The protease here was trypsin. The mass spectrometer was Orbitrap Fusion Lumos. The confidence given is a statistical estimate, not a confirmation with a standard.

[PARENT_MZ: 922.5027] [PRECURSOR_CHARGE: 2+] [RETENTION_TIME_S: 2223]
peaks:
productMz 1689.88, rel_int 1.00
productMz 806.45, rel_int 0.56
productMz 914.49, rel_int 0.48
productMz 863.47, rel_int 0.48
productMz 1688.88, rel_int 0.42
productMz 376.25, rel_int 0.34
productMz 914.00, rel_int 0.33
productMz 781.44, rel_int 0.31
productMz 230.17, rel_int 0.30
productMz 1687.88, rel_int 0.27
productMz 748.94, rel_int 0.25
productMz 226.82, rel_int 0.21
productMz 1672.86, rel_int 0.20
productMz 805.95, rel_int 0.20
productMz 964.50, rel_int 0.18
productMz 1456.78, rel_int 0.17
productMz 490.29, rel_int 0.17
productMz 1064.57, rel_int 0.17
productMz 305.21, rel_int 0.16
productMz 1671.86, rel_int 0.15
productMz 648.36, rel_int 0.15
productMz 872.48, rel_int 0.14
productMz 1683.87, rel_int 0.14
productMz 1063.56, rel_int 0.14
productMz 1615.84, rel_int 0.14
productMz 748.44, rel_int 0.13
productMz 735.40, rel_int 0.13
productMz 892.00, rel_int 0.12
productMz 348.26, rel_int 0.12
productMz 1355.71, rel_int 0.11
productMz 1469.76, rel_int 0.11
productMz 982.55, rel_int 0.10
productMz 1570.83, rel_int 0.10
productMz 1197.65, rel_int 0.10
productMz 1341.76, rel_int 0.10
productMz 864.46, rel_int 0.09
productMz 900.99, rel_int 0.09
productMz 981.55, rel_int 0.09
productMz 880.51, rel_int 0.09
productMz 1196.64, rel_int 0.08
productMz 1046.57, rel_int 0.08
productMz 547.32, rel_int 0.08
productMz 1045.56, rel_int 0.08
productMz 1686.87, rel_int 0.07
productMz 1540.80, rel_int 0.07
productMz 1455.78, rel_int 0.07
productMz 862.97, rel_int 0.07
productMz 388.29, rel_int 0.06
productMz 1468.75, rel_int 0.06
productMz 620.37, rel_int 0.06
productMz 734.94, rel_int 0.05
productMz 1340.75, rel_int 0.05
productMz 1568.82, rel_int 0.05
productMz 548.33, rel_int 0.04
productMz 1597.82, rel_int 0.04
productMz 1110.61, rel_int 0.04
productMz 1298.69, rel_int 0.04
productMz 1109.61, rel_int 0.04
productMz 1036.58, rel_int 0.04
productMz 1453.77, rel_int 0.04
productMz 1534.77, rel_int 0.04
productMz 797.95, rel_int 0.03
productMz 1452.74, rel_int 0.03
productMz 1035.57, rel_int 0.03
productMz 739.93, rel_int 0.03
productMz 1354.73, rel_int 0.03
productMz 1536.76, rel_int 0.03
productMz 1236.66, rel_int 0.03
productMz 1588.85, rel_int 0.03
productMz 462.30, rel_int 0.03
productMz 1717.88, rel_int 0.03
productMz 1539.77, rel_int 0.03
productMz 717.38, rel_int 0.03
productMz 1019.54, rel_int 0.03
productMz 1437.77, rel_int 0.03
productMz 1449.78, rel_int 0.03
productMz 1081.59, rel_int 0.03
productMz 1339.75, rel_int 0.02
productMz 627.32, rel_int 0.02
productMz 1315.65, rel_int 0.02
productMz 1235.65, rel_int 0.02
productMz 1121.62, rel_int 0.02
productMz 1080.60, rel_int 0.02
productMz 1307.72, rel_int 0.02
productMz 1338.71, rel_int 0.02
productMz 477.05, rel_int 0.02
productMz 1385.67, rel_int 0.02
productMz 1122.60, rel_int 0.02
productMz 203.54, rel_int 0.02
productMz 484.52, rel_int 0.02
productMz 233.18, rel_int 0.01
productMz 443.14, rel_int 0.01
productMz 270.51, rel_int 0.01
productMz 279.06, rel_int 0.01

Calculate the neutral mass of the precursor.
First m/z − 1.00728, then × 2: 1842.991 Da.

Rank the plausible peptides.
(tmtpro)-ANGTSQTVK(tmtpro)DNT (prob. 0.99)

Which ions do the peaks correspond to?
m/z 781.44: y(4)
m/z 880.51: y(5) +V
m/z 981.55: y(6) +T
m/z 1109.61: y(7) +Q
m/z 1196.64: y(8) +S
m/z 1468.75: y(11) +NGT
m/z 376.25: b(1) +(tmtpro)-A
m/z 490.29: b(2) +N
m/z 547.32: b(3) +G
m/z 648.36: b(4) +T
m/z 735.40: b(5) +S
m/z 964.50: b(7) +QT
m/z 1063.56: b(8) +V
m/z 748.44: b(9)²⁺ +K(tmtpro)
m/z 805.95: b(10)²⁺ +D
m/z 862.97: b(11)²⁺ +N
m/z 717.38: b(5)-H2O
m/z 1045.56: b(8)-H2O
m/z 739.93: b(9)-NH3²⁺
m/z 348.26: a(1)
m/z 462.30: a(2)
m/z 620.37: a(4)
m/z 1035.57: a(8)
m/z 914.00: precursor-NH3²⁺
m/z 305.21: intact tag
m/z 914.49: precursor-NH3²⁺ isotope
m/z 982.55: y(6) isotope
m/z 1036.58: a(8) isotope
m/z 1046.57: b(8)-H2O isotope
m/z 1064.57: b(8) isotope
m/z 1110.61: y(7) isotope
m/z 1197.65: y(8) isotope